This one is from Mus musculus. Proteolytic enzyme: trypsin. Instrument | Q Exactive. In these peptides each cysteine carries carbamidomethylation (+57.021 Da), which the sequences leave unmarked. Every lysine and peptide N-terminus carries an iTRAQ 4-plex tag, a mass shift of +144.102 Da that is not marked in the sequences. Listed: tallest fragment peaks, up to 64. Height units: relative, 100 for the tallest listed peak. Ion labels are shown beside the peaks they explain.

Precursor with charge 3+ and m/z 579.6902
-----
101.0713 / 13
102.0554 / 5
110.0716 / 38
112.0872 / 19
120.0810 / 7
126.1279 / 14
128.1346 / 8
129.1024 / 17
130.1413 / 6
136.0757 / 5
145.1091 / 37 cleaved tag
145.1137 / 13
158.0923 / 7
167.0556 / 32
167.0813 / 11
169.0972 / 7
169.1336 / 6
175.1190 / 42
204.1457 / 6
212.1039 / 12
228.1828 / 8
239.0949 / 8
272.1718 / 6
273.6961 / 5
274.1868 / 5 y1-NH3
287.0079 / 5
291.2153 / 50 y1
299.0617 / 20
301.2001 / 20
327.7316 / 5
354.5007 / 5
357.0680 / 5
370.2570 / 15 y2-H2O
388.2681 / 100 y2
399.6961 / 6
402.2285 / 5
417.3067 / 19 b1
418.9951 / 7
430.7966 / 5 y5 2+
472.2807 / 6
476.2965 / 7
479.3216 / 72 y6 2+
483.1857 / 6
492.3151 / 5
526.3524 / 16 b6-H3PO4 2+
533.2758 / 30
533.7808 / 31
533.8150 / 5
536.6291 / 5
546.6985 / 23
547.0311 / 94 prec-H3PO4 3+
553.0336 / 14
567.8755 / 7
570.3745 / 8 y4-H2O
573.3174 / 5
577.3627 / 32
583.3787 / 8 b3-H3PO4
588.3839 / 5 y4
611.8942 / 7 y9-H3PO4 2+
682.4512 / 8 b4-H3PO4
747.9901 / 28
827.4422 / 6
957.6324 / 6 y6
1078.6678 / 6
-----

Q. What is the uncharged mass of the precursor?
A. From (m/z − 1.00728) × 3 we get 1736.049 Da.

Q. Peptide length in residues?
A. Its length is 10 residues.

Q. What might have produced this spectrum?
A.
1. KPS(ph)VPKTVPK [very strong, 99%]